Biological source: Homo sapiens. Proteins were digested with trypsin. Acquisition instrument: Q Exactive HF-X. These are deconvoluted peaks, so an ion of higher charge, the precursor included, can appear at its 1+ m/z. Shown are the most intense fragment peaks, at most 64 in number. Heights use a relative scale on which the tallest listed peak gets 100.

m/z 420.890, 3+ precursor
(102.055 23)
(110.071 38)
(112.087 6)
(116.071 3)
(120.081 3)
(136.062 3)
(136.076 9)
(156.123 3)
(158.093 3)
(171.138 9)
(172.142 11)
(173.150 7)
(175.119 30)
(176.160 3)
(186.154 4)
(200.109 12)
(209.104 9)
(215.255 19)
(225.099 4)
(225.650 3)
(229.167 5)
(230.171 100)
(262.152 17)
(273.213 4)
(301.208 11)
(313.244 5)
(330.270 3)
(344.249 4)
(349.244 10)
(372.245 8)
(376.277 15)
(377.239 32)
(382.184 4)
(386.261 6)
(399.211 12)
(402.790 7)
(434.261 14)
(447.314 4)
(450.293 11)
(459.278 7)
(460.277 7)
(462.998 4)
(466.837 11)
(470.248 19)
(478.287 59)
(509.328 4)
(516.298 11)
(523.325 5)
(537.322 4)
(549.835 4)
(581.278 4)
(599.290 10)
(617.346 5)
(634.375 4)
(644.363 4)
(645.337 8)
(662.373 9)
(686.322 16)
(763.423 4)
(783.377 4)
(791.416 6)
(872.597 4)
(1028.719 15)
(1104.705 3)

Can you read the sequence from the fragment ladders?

The 3+ precursor at m/z 420.890 corresponds to a neutral mass of 1259.648 Da.

From a start of water plus a proton (19.018), the y ions read from the C-terminal end:
y1 175.119: +156.101 = R
y2 262.152: +87.033 = S
y3 399.211: +137.059 = H
y4 470.248: +71.037 = A
y5 599.290: +129.042 = E
y6 686.322: +87.032 = S
y7 783.377: +97.055 = P
From the final y ion to the whole peptide (MH+): 477.28 = a gap, perhaps F + T, after taking off the terminal +229.16

From a start of one proton (1.007), the b ions read from the N-terminal end:
b1 377.239: +376.232 = F with the terminal +229.16
b2 478.287: +101.048 = T
b4 662.373: +184.086 = a gap, perhaps P + S
b5 791.416: +129.043 = E

The peptide assignment is (tmt)-FTPSEAHSR, for which the calculated mass is 1259.646 Da.

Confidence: high, 99%
Assignments: 175.119 y1, 262.152 y2, 399.211 y3, 200.109 y3++, 470.248 y4, 599.290 y5, 686.322 y6, 783.377 y7, 377.239 b1, 478.287 b2, 662.373 b4, 791.416 b5, 158.093 y1-NH3, 382.184 y3-NH3, 581.278 y5-H2O, 460.277 b2-H2O, 644.363 b4-H2O, 349.244 a1, 450.293 a2, 634.375 a4, 763.423 a5, 209.104 internal AH, 225.099 internal HS, 102.055 imm. E, 110.071 imm. H, 112.087 imm. R-NH3, 120.081 imm. F, 230.171 intact tag